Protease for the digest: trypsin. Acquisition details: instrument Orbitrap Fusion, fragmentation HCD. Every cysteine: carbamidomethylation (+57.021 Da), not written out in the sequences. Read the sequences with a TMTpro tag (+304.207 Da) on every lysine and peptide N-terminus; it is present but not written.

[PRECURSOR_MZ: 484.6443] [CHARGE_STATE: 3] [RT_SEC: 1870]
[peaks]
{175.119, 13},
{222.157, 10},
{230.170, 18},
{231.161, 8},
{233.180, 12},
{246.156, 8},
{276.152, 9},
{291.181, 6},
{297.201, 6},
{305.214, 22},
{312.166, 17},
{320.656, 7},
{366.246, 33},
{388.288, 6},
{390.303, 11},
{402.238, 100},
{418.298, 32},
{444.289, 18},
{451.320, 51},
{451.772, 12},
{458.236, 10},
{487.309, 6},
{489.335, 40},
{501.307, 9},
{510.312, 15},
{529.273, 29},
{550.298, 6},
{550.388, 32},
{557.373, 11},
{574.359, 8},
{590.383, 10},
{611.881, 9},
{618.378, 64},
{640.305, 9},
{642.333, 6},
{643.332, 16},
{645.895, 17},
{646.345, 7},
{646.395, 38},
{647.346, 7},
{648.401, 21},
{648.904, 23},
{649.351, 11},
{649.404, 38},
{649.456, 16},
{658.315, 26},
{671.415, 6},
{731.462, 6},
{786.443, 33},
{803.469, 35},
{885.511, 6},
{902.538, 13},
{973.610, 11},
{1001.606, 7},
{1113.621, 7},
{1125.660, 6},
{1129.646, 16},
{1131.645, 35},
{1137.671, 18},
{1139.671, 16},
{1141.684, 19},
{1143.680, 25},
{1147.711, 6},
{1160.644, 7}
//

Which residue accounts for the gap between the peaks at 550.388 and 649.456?
The interval measures 99.068 and matches valine (V), residue mass 99.068.

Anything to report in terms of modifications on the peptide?
Negative.

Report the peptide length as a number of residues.
Residues: 7.

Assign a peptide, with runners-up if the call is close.
RLNDVVK
ID confidence: 95%

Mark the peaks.
451.320: y1
550.388: y2
649.456: y3
231.161: b1^2+
803.469: b4
402.238: b4^2+
902.538: b5
451.772: b5^2+
1001.606: b6
501.307: b6^2+
557.373: b2-17
671.415: b3-17
786.443: b4-17
885.511: b5-17
973.610: a6
305.214: tag ion

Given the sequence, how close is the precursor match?
From the calculated m/z, 484.6445, an error of -0.4 ppm follows.

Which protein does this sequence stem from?
Similar to Vacuolar protein sorting 26 homolog (VPS26 protein homolog), isoform CRA_a (Vps26b, M0R4K2), residues 137 to 143 (other genes whose proteins hold it: 1).

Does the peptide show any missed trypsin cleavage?
Missed cleavages: 1; C-terminal to R1.

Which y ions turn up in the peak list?
y1, y2 and y3.